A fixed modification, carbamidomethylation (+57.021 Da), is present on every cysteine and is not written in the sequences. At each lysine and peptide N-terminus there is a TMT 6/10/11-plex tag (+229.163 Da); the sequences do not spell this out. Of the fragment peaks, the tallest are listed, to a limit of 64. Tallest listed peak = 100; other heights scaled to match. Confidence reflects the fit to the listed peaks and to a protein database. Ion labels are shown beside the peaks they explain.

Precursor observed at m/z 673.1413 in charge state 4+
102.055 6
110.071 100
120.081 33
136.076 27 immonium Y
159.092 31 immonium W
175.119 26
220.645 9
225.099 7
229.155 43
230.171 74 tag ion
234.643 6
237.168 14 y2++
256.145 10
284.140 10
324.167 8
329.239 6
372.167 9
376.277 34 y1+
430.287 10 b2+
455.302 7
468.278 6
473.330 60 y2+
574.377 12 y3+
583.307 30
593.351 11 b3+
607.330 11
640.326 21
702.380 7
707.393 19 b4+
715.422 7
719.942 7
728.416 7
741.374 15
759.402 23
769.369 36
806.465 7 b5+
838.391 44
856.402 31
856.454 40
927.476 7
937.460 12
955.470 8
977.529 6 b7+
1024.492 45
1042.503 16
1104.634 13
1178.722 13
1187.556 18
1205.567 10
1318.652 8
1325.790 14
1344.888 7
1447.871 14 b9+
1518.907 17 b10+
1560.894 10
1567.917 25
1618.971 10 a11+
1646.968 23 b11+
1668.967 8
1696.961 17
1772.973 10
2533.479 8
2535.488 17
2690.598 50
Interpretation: SLYNVNGLKAQPWWTPK, 99%
Modifications: only the fixed ones; Molecular formula: C119[13C]12H200N27[15N]3O30; Share of listed intensity explained: 29%; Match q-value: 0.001; Protein match: Aspartyl/asparaginyl beta-hydroxylase (ASPH, Q12797); Neutral mass: 2688.536 Da; Order not fixed by the main ion series: S1-L2, N6-G7, L8-K9, P12-W14

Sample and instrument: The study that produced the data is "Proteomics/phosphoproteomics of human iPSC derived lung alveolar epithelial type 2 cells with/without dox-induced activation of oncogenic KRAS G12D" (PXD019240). Organism of origin: Homo sapiens. Conditions of this sample: strain: iPSC line with NKX2-1 GFP and SFTPC tdTomato reporters; material: iPSC-derived alveolar epithelial type 2 cells; genotype: doxycycline-inducible KRAS G12D in AAVS1; extract: whole proteome; tmt mix: doxycycline vs vehicle. Proteolysis: trypsin. The data come from Q Exactive HF-X. Multiply charged fragments may be listed at their singly charged m/z, since the data were charge-deconvoluted.